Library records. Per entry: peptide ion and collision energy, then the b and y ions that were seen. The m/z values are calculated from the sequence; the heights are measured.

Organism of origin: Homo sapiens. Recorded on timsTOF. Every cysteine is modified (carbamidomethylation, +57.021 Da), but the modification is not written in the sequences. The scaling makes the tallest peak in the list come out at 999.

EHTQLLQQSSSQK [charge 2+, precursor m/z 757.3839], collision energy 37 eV
1146.611 <421> y10
1018.553 <265> y9
978.500 <500> b8
905.469 <624> y8
792.385 <601> y7
722.383 <421> b6
664.326 <999> y6
496.215 <414> b4

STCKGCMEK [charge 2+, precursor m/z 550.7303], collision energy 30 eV
954.348 <876> b8
912.374 <786> y7
825.305 <573> b7
752.343 <853> y6
694.265 <539> b6
624.248 <584> y5
567.227 <348> y4
534.234 <797> b5
477.213 <988> b4
407.196 <999> y3

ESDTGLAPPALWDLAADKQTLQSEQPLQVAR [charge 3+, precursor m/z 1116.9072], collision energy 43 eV
1338.211 <652> y24^2
1149.098 <434> y20^2
1052.526 <297> b11
1027.553 <536> y9
906.484 <463> y16^2
813.452 <109> y14^2
811.478 <282> y7
683.420 <463> y6
674.299 <999> b7
603.262 <927> b6
490.178 <304> b5
433.157 <724> b4

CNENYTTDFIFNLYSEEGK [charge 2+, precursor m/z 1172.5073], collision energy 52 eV
1346.663 <248> y11
1199.594 <433> y10
1086.510 <601> y9
782.277 <407> b6
712.315 <539> y6
681.230 <999> b5
549.251 <548> y5
518.166 <469> b4
404.123 <690> b3
333.177 <990> y3
275.081 <681> b2

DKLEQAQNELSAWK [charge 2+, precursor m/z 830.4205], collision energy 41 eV
1416.712 <231> y12
1303.628 <360> y11
1256.612 <476> b11
1169.580 <170> b10
1056.496 <156> b9
1046.526 <143> y9
975.489 <340> y8
847.431 <557> y7
733.388 <530> y6
685.352 <177> b6
614.314 <999> b5
604.345 <360> y5
491.261 <727> y4
486.256 <428> b4
357.213 <340> b3
333.192 <408> y2
244.129 <68> b2

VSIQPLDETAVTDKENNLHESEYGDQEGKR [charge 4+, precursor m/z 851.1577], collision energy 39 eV
1439.160 <610> y25^2
1325.105 <589> y23^2
1260.583 <999> y22^2
1168.523 <284> y10
1125.007 <957> y19^2
1081.491 <704> y9
952.448 <704> y8
888.401 <599> y15^2
617.337 <210> y5
525.303 <473> b5
428.250 <452> b4